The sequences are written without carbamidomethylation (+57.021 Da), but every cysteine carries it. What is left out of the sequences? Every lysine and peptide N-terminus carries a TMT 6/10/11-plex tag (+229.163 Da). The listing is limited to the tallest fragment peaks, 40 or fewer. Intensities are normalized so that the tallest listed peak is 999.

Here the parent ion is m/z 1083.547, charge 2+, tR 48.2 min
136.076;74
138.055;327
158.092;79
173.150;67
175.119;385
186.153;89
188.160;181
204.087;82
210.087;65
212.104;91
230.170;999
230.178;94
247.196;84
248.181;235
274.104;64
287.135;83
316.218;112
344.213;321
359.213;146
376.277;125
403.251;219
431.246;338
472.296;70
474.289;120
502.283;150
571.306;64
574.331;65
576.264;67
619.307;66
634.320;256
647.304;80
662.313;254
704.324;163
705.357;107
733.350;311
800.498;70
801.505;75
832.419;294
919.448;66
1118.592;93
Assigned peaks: 175.119 -> y1 +R | 574.331 -> y5 | 800.498 -> y7 +LL | 1118.592 -> y10 +GCT | 344.213 -> b1 +N | 431.246 -> b2 +S | 502.283 -> b3 +A | 662.313 -> b4 +C | 733.350 -> b5 +A | 832.419 -> b6 +V | 919.448 -> b7 +S | 158.092 -> y1-NH3 | 316.218 -> a1 | 403.251 -> a2 | 474.289 -> a3 | 634.320 -> a4 | 705.357 -> a5 | 274.104 -> int(SEG) | 287.135 -> int(SQA) | 230.170 -> cleaved tag
Best hit: NSACAVSEGCTLLSQALR
P(correct): 99%
Modified residues: only the fixed ones | Bonds covered: 11 of 17 | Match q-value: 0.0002 | Protein's organism: Rattus norvegicus | Measured neutral mass: 2165.079 Da | Stretches of unproven order: G9-T11, S14-L17

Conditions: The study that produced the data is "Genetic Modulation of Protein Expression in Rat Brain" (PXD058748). Sampled organism(s): Rattus norvegicus. The sample: material: whole brain. Digestion protease: trypsin. The instrument was Orbitrap Fusion, and the fragmentation method was HCD.